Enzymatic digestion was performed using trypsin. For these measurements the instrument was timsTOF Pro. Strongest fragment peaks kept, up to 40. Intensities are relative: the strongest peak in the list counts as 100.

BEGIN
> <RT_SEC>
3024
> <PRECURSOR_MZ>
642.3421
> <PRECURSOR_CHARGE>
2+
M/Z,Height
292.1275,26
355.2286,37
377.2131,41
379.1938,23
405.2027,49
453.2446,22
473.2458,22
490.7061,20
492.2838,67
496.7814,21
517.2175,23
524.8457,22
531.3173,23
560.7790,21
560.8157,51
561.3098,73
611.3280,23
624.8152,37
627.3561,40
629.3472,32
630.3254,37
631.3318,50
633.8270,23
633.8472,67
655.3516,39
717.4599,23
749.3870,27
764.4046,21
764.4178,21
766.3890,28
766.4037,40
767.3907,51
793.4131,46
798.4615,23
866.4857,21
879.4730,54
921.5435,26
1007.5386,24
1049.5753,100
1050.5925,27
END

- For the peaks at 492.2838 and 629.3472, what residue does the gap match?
  Peak-to-peak difference 137.0634; matches histidine (H), residue mass 137.0589.

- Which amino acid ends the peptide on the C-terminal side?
  Lysine, K.

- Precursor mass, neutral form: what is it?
  Multiplying (m/z − 1.00728) by 2 gives a neutral mass of 1282.670 Da.

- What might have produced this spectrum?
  {"YAGLLHHLTMK": 0.99}

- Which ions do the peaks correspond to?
  379.1938 is y3, 492.2838 is y4, 629.3472 is y5, 766.4037 is y6, 879.4730 is y7, 496.7814 is y8 2+, 1049.5753 is y9, 560.8157 is y10 2+, 292.1275 is b3, 405.2027 is b4, 655.3516 is b6, 453.2446 is b8 2+, 611.3280 is y5-H2O, 749.3870 is y6-NH3, 377.2131 is a4, 627.3561 is a6, 633.8270 is prec-NH3 2+, 355.2286 is int AGLL

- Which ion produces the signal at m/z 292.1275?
  Peak m/z 292.1275 -> b3: the first 3 residues (YAG), charge 1+.

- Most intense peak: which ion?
  At m/z 1049.5753 the ion is y9, which denotes the last 9 residues (GLLHHLTMK), charge 1+.

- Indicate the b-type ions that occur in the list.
  b3, b4, b6 and b8.

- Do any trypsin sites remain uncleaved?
  Zero.